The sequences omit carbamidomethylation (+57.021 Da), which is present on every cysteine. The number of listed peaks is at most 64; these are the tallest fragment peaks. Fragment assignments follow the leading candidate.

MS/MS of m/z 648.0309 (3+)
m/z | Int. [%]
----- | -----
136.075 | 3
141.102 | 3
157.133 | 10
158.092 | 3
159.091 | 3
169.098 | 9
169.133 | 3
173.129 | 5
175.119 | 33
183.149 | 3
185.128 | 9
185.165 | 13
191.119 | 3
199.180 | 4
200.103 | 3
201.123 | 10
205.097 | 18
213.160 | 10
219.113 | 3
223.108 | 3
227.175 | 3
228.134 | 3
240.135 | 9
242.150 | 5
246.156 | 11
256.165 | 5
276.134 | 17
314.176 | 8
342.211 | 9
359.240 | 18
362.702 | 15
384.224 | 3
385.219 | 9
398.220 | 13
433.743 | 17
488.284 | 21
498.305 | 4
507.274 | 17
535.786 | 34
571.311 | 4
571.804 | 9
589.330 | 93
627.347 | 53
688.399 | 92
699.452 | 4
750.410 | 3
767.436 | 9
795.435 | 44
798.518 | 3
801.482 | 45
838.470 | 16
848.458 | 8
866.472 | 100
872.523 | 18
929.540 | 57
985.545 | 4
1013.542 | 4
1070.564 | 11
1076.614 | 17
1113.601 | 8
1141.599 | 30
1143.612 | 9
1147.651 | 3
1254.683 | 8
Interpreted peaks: 141.102: int. PA-CO, 157.133: int. AL-CO, 158.092: y1-NH3, 169.098: int. PA, 173.129: int. VT-CO, 175.119: y1, 185.128: int. AL, 185.165: int. LV-CO, 191.119: int. AF-CO, 201.123: int. VT, 205.097: int. FG, 213.160: int. LV, 219.113: int. AF, 240.135: int. PAA, 242.150: int. GAL, 246.156: y2, 276.134: int. AFG, 314.176: b5++, 342.211: y3-NH3, 359.240: y3, 362.702: b6++, 385.219: b3, 398.220: b7++, 433.743: b8++, 488.284: y4, 498.305: b4, 507.274: b9++, 535.786: b10++, 589.330: y5, 627.347: b5, 688.399: y6, 767.436: a7, 795.435: b7, 801.482: y7, 848.458: b8-H2O, 866.472: b8, 872.523: y8, 929.540: y9, 985.545: a9, 1013.542: b9, 1070.564: b10, 1076.614: y10, 1113.601: a11, 1141.599: b11, 1147.651: y11, 1254.683: b12
Peptide matches:
- RIDIEPAAFGALVTELAR (99%)
Modifications: none; Theoretical neutral mass: 1941.0684 Da; Protein: Polyketide synthase type I (MXAN_4300, Q1D4E8); Location: 992-1009

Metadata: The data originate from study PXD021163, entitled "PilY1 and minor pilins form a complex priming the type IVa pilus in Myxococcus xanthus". Sample source (organism): Myxococcus xanthus DK 1622. Sample details: strain: DK1622 derivative. Protease for the digest: trypsin. MS used: Q Exactive.